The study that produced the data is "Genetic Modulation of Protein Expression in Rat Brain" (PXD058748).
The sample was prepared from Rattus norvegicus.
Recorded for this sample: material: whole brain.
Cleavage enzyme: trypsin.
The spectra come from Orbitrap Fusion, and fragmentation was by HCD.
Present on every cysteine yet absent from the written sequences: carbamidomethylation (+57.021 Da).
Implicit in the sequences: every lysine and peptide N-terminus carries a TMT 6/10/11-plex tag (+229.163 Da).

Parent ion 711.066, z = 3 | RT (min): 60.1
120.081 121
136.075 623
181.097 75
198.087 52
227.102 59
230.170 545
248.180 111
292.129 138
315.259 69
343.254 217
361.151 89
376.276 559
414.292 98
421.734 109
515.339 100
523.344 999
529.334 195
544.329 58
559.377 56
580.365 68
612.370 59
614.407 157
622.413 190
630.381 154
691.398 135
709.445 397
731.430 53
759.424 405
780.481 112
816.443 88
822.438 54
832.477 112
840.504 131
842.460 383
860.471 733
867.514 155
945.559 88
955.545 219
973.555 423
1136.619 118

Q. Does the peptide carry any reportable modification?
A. No reportable modification.

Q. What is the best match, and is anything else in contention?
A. LWTETIYQSASVFK - high

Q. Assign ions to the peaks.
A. 376.28: y1, 523.34: y2, 622.41: y3, 709.45: y4, 780.48: y5, 867.51: y6, 343.25: b1, 529.33: b2, 630.38: b3, 759.42: b4, 860.47: b5, 973.56: b6, 1136.62: b7, 612.37: b3-H2O, 842.46: b5-H2O, 955.55: b6-H2O, 315.26: a1, 731.43: a4, 832.48: a5, 945.56: a6, 292.13: int. YQ, 120.08: imm. F, 136.08: imm. Y, 230.17: whole tag

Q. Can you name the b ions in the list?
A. b1, b2, b3, b4, b5, b6 and b7.

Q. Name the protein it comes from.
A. SEC14-like protein 1 (Sec14l1, A6HL08), residues 520 to 533.

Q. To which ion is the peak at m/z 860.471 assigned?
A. m/z 860.471 is assigned as b5, that is, the first 5 residues (LWTET), charge 1+.

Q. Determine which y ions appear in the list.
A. y1, y2, y3, y4, y5 and y6.